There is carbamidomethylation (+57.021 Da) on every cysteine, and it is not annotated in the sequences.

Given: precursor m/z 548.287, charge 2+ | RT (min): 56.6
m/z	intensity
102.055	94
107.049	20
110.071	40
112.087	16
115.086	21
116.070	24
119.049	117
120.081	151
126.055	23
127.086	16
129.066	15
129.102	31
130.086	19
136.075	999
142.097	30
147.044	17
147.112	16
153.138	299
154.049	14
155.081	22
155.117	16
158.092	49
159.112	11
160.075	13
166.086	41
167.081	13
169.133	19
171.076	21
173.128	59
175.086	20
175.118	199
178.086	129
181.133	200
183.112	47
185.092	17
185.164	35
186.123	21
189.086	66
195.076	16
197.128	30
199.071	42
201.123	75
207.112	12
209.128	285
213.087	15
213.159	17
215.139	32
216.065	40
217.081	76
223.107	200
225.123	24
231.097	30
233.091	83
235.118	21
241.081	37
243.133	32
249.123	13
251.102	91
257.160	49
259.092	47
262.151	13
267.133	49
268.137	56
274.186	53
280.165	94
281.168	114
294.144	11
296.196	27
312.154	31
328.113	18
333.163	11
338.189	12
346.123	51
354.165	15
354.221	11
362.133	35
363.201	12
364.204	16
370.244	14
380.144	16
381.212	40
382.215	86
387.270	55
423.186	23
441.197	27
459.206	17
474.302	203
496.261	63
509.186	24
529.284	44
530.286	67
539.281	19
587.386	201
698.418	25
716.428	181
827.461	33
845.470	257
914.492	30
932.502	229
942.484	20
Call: YSEELSLVR
Est. probability: 99%
Next best: -
PTMs: none
Elemental formula: C48H78N12O17
Monoisotopic mass: 1094.5608 Da
Matched intensity: 59%
Backbone bonds with an ion: 8 of 8
Protein: BMA-UNC-112 (bma-unc-112, A0A0K0J7L2)
Measured neutral mass: 1094.559 Da
Order not fixed by the main ion series: none
Peak labels: 175.12 = y1, 274.19 = y2, 387.27 = y3, 474.30 = y4, 587.39 = y5, 716.43 = y6, 845.47 = y7, 932.50 = y8, 251.10 = b2, 380.14 = b3, 509.19 = b4, 158.09 = y1-NH3, 257.16 = y2-NH3, 370.24 = y3-NH3, 698.42 = y6-H2O, 827.46 = y7-H2O, 914.49 = y8-H2O, 233.09 = b2-H2O, 362.13 = b3-H2O, 223.11 = a2, 539.28 = parent-H2O^2, 173.13 = internal LS-CO, 183.11 = internal LS-H2O, 185.16 = internal LV-CO, 189.09 = internal SE-CO, 199.07 = internal SE-H2O, 201.12 = internal LS, 213.16 = internal LV, 215.14 = internal EL-CO, 217.08 = internal SE, 225.12 = internal EL-H2O, 231.10 = internal EE-CO, 241.08 = internal EE-H2O, 243.13 = internal EL, 259.09 = internal EE, 328.11 = internal SEE-H2O, 346.12 = internal SEE, 459.21 = internal SEEL, 102.06 = Imm-E, 112.09 = Imm-R-NH3, 136.08 = Imm-Y

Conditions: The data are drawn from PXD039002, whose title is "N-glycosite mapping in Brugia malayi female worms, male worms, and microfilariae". Material from Brugia malayi was analysed. The sample: material: microfilariae; time: microfilariae; treatment: PNGase F deglycosylation in 18O water; extract: total tryptic peptides (no enrichment). Proteolysis was carried out with trypsin. Fragmentation: HCD; instrument: Q Exactive.